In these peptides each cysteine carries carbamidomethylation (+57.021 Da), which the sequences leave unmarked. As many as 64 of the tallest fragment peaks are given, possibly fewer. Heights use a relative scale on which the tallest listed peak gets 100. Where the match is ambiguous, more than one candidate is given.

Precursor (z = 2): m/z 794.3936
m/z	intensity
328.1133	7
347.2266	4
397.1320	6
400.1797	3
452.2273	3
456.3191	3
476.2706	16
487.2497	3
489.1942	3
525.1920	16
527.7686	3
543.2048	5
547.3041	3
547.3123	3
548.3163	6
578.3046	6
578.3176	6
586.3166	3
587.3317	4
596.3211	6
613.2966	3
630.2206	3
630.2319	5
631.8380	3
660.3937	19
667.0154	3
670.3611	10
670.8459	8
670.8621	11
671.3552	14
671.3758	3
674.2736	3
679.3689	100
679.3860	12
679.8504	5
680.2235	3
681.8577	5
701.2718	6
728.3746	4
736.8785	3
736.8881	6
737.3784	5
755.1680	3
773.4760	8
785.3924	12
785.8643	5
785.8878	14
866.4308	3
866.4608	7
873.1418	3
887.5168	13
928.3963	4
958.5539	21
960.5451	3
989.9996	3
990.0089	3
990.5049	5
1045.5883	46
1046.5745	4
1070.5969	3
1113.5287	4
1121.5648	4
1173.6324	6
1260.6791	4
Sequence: none found
Neutral mass: 1586.773 Da

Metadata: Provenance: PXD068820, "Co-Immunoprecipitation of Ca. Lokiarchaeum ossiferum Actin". Organism(s): Candidatus Lokiarchaeum ossiferum. Enzyme used for proteolysis: trypsin. Measured on timsTOF HT.